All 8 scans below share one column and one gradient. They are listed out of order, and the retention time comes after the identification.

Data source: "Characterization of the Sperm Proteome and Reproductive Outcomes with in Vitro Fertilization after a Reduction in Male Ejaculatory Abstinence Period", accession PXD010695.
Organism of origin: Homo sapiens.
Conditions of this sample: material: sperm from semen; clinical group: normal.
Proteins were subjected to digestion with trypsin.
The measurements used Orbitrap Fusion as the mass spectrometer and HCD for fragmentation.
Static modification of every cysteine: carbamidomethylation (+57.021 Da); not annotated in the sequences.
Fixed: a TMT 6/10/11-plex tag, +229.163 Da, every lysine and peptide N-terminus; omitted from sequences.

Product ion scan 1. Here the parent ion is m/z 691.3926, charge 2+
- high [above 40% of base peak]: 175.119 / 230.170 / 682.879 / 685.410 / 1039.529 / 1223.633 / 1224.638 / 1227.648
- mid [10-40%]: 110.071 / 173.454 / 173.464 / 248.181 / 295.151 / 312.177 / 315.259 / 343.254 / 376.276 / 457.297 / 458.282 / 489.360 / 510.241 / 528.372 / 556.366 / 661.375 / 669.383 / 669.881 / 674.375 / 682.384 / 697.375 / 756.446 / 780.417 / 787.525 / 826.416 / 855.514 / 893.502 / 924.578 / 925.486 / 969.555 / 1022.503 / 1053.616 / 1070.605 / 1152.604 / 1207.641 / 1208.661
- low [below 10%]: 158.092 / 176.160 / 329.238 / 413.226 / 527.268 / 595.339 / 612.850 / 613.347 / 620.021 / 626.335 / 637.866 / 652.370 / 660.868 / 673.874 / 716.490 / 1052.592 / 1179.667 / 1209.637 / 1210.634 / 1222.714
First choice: LNVEAVNTHR (99%)
Assignments: H immonium = 110.071, y1-NH3 = 158.092, y1 = 175.119, intact tag = 230.170, y2-NH3 = 295.151, y2 = 312.177, a1 = 315.259, b1 = 343.254, y3 = 413.226, b2 = 457.297, y4-NH3 = 510.241, y4 = 527.268, a3 = 528.372, b3 = 556.366, y5 = 626.335, p-H2O 2+ = 682.384, p-NH3 2+ = 682.879, b4 = 685.410, y6 = 697.375, b5 = 756.446, y7 = 826.416, b6 = 855.514, y8 = 925.486, b7 = 969.555, y9-NH3 = 1022.503, y9 = 1039.529, b8-H2O = 1052.592, b8 = 1070.605
RT: 16.6 min

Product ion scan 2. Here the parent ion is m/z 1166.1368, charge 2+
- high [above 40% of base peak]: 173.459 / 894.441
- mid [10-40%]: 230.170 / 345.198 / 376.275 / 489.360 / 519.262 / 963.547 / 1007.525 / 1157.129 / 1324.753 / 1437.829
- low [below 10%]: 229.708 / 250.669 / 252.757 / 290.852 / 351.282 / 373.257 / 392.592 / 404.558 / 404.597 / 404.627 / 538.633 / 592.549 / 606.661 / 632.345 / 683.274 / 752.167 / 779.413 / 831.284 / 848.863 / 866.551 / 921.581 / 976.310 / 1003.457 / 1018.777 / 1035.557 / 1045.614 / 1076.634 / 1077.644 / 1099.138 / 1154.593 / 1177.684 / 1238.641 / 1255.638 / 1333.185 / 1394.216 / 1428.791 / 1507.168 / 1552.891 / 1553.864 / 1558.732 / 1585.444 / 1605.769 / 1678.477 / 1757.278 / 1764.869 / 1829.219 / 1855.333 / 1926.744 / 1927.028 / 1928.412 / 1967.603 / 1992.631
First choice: DSSLFDIFTLSCNLLK (99%)
Assignments: intact tag = 230.170, b1 = 345.198, y1 = 376.275, y2 = 489.360, b3 = 519.262, b4 = 632.345, b5 = 779.413, b6 = 894.441, y6 = 963.547, b7 = 1007.525, y7 = 1076.634, y7 iso1 = 1077.644, b8 = 1154.593, p-H2O 2+ = 1157.129, y8 = 1177.684, b9 = 1255.638, y9 = 1324.753, y10 = 1437.829
RT: 38.6 min

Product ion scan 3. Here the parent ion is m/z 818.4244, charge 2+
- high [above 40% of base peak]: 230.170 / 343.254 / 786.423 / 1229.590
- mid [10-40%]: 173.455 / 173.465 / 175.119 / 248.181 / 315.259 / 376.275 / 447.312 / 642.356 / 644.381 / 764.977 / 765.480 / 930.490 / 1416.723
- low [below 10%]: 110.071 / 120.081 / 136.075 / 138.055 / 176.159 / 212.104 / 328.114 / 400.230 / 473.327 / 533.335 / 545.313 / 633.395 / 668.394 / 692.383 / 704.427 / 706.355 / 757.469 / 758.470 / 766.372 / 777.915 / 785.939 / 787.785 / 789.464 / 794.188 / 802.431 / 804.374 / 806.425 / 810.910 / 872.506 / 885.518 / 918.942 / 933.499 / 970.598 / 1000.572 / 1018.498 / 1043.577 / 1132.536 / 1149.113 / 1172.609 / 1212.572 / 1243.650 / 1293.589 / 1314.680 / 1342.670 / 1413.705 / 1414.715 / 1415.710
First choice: LPNNFDIEAAM(ox)R (99%)
Assignments: F immonium = 120.081, y1 = 175.119, intact tag = 230.170, a1 = 315.259, b1 = 343.254, y4-CH4SO = 400.230, y6-CH4SO = 642.356, b4 = 668.394, y6 = 706.355, p-CH4SO 2+ = 786.423, b6 = 930.490, y9-CH4SO = 1018.498, b7 = 1043.577, y10-CH4SO = 1132.536, b8 = 1172.609, y11-CH4SO = 1229.590, b9 = 1243.650, y11 = 1293.589, b10 = 1314.680
RT: 26.1 min

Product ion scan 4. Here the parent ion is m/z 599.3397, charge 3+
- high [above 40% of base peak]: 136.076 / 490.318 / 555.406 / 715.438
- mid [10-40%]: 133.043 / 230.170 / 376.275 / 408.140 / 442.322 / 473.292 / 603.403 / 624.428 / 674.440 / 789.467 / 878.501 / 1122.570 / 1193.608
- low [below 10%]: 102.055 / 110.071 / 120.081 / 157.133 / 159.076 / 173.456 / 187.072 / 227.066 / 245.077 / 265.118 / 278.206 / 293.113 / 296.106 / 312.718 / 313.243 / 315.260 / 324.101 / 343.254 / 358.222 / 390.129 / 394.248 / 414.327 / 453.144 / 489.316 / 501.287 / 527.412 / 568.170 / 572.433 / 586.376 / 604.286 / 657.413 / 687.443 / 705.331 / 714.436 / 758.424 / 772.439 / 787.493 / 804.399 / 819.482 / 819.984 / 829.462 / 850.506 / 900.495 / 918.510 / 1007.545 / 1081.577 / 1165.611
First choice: LVLCYEDALNK (99%)
Assignments: E immonium = 102.055, C(cam) immonium = 133.043, Y immonium = 136.076, int DA-CO = 159.076, int DA = 187.072, int ED-H2O = 227.066, intact tag = 230.170, int ED = 245.077, int YE-CO = 265.118, int YE = 293.113, int CY-CO = 296.106, a1 = 315.260, int CY = 324.101, b1 = 343.254, y1 = 376.275, int YED-H2O = 390.129, int YED = 408.140, a2 = 414.327, b2 = 442.322, int CYE = 453.144, y2-NH3 = 473.292, y2 = 490.318, a3 = 527.412, b3 = 555.406, int CYED = 568.170, y3-NH3 = 586.376, y3 = 603.403, y4-NH3 = 657.413, y4 = 674.440, a4 = 687.443, b4 = 715.438, y5-NH3 = 772.439, y5 = 789.467, a5 = 850.506, b5 = 878.501, y6-H2O = 900.495, y6 = 918.510, b6 = 1007.545, y7 = 1081.577, b7 = 1122.570, a8 = 1165.611, b8 = 1193.608
RT: 30.9 min

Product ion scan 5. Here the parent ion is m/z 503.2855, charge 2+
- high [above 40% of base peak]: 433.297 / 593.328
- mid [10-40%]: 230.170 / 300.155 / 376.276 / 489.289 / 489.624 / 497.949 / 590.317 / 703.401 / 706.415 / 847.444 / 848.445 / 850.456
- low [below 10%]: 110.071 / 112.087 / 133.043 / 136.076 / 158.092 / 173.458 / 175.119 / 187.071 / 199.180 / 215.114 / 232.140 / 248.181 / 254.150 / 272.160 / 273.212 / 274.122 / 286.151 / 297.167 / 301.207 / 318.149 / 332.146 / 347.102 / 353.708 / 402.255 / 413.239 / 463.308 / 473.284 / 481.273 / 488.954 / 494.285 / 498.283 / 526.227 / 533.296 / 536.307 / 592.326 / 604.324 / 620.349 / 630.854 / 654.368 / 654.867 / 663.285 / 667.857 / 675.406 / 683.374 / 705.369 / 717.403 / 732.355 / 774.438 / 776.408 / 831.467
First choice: ATMGLAGR (90%)
Assignments: R-NH3 immonium = 112.087, y1-NH3 = 158.092, y1 = 175.119, y2-NH3 = 215.114, intact tag = 230.170, y2 = 232.140, a1 = 273.212, y3-NH3 = 286.151, b1 = 301.207, b2 = 402.255, y5 = 473.284, p-H2O 2+ = 494.285, b3 = 533.296, b4 = 590.317, y6 = 604.324, a5 = 675.406, b5 = 703.401, y7 = 705.369, b6 = 774.438, b7 = 831.467
RT: 16.4 min

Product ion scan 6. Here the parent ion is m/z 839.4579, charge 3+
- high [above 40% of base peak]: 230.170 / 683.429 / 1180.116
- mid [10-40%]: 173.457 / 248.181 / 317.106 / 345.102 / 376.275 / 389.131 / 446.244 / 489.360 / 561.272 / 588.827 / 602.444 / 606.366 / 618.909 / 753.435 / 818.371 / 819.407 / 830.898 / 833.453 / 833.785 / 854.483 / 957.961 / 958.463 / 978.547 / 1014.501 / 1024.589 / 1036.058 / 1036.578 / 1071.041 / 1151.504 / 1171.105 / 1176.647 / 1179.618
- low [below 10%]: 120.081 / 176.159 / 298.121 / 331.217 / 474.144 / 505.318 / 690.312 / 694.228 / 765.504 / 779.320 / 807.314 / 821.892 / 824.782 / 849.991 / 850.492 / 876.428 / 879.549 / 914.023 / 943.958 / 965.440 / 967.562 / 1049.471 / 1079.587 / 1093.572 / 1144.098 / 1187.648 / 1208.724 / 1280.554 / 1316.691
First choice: TDDEQFADEKNYLIK (99%)
Assignments: F immonium = 120.081, intact tag = 230.170, b1 = 331.217, y1 = 376.275, b2 = 446.244, y2 = 489.360, b3 = 561.272, y3 = 602.444, y6 2+ = 618.909, y7 2+ = 683.429, b4 = 690.312, y4 = 765.504, b5 = 818.371, b10 2+ = 819.407, p-H2O 3+ = 833.453, p-NH3 3+ = 833.785, y10 2+ = 849.991, y10 2+ iso1 = 850.492, b11 2+ = 876.428, y5 = 879.549, y11 2+ = 914.023, b12 2+ = 957.961, b12 2+ iso1 = 958.463, b6 = 965.440, y12 2+ = 978.547, b13 2+ = 1014.501, y13 2+ = 1036.058, b14 2+ = 1071.041, y14 2+ = 1093.572, b8 = 1151.504, b9 = 1280.554
RT: 26.4 min

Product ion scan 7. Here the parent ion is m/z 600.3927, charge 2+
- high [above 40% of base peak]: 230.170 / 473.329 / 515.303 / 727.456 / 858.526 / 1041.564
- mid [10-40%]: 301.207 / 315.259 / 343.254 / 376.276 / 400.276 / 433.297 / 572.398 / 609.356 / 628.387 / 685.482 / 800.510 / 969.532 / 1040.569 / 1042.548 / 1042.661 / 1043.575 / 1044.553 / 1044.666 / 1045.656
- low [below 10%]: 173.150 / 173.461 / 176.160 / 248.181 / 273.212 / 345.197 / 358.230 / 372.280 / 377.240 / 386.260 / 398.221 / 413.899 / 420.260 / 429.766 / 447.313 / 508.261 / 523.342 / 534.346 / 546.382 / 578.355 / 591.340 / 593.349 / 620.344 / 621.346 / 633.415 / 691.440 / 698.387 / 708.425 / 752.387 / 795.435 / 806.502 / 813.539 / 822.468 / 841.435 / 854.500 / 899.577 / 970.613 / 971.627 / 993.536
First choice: AVDIVPK (99%)
Assignments: intact tag = 230.170, a1 = 273.212, b1 = 301.207, a2 = 372.280, y1 = 376.276, b2 = 400.276, y2 = 473.329, b3 = 515.303, y3 = 572.398, b4 = 628.387, y4 = 685.482, b5 = 727.456, y5 = 800.510, b6-H2O = 806.502, y6 = 899.577
RT: 22.1 min

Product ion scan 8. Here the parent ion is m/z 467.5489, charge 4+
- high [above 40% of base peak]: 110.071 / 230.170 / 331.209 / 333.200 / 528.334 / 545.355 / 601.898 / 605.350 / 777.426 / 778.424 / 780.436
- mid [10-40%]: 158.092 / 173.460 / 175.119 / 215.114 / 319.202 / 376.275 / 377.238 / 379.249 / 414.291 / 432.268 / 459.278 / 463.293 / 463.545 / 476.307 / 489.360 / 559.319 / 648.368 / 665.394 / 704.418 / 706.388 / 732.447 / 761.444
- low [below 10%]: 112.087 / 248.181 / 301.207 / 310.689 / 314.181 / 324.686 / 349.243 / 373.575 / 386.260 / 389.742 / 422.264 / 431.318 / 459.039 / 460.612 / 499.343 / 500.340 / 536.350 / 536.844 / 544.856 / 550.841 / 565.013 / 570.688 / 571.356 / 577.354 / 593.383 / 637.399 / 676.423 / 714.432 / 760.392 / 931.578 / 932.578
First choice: ALNHLKENLK (99%)
Assignments: H immonium = 110.071, intact tag = 230.170, b1 = 301.207, b4-NH3 2+ = 324.686, b4 2+ = 333.200, y1 = 376.275, b6 3+ = 379.249, b5 2+ = 389.742, b2 = 414.291, b7 3+ = 422.264, p-NH3 4+ = 463.293, p-NH3 4+ iso1 = 463.545, y2 = 489.360, a3 = 500.340, b3 = 528.334, y5-H2O 2+ = 536.350, y5-NH3 2+ = 536.844, y5 2+ = 545.355, y6-NH3 2+ = 593.383, y6 2+ = 601.898, a4 = 637.399, b4-NH3 = 648.368, b4 = 665.394, y4-H2O = 714.432, y4 = 732.447, b5-NH3 = 761.444
RT: 19.7 min